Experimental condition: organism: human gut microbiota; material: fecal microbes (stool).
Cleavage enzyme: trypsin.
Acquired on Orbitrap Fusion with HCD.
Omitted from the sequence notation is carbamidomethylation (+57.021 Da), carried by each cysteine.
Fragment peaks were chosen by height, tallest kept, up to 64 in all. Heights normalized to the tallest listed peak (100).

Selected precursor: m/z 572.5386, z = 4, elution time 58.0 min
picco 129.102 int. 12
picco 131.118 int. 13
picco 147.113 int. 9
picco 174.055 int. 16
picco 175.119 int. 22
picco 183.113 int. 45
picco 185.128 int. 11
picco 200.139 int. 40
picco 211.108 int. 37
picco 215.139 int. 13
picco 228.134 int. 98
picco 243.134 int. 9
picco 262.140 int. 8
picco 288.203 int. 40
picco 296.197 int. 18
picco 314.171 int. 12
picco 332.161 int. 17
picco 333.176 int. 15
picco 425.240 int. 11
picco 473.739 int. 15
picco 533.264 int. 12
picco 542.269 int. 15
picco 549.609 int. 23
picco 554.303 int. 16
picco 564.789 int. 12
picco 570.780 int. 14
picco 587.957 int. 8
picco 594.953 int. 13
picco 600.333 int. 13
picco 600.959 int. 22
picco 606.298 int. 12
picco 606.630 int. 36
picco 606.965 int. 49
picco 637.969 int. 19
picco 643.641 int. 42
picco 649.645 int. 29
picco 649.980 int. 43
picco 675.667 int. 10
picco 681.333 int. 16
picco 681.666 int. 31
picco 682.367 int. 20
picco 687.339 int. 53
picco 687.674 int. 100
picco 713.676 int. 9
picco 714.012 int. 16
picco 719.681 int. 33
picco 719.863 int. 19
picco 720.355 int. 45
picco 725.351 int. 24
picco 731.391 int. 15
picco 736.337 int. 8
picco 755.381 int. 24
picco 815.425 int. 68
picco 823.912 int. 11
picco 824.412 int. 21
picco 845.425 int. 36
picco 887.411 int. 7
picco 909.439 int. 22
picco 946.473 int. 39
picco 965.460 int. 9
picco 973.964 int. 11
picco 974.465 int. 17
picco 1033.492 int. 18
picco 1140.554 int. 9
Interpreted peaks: 175.12 -> y1 +R | 288.20 -> y2 +I | 554.30 -> y4 +HE | 682.37 -> y5 +Q | 845.43 -> y6 +Y | 946.47 -> y7 +T | 473.74 -> y7++ | 542.27 -> y8++ +H | 1140.55 -> y9 +G | 570.78 -> y9++ | 606.30 -> y10++ +A | 719.86 -> y12++ +NL | 755.38 -> y13++ +A | 823.91 -> y14++ +H | 549.61 -> y14+++ | 909.44 -> y16++ +GN | 606.63 -> y16+++ | 973.96 -> y17++ +E | 649.65 -> y17+++ | 687.34 -> y18+++ +L | 725.35 -> y19+++ +N | 228.13 -> b2 +LN | 533.26 -> y8-H2O++ | 211.11 -> b2-NH3 | 200.14 -> a2 | 185.13 -> int(LA) | 215.14 -> int(LE-CO) | 243.13 -> int(LE) | 606.97 -> y16+++ iso1 | 649.98 -> y17+++ iso1 | 687.67 -> y18+++ iso1 | 824.41 -> y14++ iso1 | 974.47 -> y17++ iso1
Best match: LNLEGNHANLAGHTYQHEIR
Probability correct: 0.99
Modifications: none
Formula: C98H151N33O31
Mass error: -0.0 ppm
Matched intensity: 62%
Bonds covered: 16 of 19
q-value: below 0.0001
Precursor neutral mass: 2286.125 Da
Stretches of unproven order: G5-N6, N9-L10, H17-E18